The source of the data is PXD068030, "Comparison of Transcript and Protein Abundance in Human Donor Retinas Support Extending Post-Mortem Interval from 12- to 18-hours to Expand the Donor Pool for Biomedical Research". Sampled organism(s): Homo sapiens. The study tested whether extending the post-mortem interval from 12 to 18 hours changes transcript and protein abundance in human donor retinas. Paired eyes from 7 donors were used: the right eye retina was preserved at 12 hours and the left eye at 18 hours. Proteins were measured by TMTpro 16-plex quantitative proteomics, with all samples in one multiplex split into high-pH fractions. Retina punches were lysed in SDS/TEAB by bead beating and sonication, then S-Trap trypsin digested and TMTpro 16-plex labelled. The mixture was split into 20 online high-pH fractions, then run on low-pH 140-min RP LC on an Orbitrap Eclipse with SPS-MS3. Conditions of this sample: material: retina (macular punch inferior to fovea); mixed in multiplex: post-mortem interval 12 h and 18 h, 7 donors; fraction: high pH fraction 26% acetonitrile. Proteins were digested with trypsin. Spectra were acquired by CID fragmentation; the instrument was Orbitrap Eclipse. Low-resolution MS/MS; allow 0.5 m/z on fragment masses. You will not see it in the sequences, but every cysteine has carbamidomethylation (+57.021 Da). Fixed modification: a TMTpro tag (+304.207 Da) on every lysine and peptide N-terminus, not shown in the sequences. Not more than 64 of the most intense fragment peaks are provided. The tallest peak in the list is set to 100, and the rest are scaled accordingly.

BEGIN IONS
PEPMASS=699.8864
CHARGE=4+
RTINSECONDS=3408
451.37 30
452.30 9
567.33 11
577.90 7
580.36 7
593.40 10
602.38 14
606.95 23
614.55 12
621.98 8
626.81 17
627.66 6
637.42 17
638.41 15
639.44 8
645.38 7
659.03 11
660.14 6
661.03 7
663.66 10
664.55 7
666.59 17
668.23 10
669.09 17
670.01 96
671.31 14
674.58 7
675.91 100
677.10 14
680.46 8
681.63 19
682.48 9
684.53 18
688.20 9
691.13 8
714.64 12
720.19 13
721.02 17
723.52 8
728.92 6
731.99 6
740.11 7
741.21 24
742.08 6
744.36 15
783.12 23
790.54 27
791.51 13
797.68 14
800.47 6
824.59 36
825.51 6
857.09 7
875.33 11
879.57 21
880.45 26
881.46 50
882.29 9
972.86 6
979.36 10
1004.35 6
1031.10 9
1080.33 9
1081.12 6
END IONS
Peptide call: FDAPEDSHLEKEPLEK
Reliability: almost certain
Modifications: only the fixed ones
Molecular formula: C107[13C]21H201N23[15N]6O39
Cleavages seen: 10 of 15
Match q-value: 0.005
Taxon: Homo sapiens
Measured neutral mass: 2795.516 Da
Stretches of unproven order: F1-D2, P4-D6, K11-E12, P13-L14
Identified fragments: y1 (451.37); b2 (567.33); y9³⁺ (577.90); y2 (580.36); b8²⁺ (602.38); y10³⁺ (606.95); b9²⁺ (659.03); b12³⁺ (670.01); b10²⁺ (723.52); y7²⁺ (741.21); y14³⁺ (744.36); y4 (790.54); y4 iso1 (791.51); y8²⁺ (797.68); y9-H2O²⁺ (857.09); b6 (979.36); b12²⁺ (1004.35); y13²⁺ (1080.33)